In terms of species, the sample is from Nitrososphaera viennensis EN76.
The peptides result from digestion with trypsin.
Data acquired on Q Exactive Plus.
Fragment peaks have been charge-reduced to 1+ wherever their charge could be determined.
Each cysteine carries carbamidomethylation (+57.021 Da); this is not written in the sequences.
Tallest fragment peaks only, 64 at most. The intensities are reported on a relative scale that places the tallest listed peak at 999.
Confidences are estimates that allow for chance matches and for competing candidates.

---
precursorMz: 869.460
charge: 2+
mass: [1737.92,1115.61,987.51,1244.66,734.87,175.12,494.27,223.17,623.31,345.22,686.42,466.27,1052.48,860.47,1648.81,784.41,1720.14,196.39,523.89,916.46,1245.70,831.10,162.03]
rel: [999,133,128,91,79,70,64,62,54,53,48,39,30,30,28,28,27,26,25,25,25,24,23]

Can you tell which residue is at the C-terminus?
The residue is arginine (R).

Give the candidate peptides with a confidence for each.
LGVSHEKADDLIDVAR
Est. probability: 99%

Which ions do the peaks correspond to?
ion	m/z
precursor+	1737.92
y10+	1115.61
y9+	987.51
y11+	1244.66
y13++	734.87
y1+	175.12
b5+	494.27
b6+	623.31
y3+	345.22
y6+	686.42
a5+	466.27
y14++	784.41